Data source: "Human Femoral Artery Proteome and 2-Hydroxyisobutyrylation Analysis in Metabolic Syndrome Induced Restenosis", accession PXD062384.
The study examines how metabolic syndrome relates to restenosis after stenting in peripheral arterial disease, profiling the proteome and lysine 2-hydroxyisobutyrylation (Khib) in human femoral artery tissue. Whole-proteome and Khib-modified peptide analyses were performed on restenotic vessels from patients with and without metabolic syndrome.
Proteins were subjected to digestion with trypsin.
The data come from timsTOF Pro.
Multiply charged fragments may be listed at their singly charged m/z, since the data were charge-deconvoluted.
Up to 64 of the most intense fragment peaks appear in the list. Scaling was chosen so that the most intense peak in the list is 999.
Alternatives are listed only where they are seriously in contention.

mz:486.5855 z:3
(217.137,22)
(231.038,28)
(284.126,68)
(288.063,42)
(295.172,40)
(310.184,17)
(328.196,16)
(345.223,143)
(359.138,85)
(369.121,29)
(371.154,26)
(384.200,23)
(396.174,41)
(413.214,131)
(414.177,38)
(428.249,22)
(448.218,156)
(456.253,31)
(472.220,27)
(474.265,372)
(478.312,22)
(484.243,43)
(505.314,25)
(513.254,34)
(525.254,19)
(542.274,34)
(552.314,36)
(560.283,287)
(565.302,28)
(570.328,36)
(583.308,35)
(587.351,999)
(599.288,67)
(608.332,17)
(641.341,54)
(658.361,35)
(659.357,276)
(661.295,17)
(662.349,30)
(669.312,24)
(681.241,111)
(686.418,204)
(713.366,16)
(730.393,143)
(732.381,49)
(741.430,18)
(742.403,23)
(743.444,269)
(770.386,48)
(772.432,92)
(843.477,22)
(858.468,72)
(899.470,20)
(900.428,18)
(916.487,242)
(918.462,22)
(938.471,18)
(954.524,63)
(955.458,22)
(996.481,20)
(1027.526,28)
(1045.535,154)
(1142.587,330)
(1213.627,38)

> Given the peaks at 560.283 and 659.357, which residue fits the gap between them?
The step is 99.074; valine (V) has residue mass 99.068 and matches it.

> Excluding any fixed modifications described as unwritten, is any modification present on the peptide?
No, none.

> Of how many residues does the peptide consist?
Length: 13 residues.

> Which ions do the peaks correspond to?
217.137 = a(2), 284.126 = int PEG, 371.154 = int PEGS, 384.200 = int VFH, 413.214 = b(4), 414.177 = int FHE, 484.243 = int PEGSL, 542.274 = b(5), 560.283 = y(4), 583.308 = int PEGSLV, 599.288 = b(6), 641.341 = y(5)-H2O, 659.357 = y(5), 772.432 = y(6), 899.470 = y(8)-NH3, 916.487 = y(8), 1027.526 = b(10)-H2O, 1045.535 = b(10), 1142.587 = y(10), 1213.627 = y(11)

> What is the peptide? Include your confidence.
{"MIAPEGSLVFHEK": "99%"}

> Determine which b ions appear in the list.
b4, b5, b6 and b10.

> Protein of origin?
Phosphatidylinositol transfer protein beta isoform (PITPNB, P48739), residues 74 to 86.

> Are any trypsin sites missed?
The peptide contains none.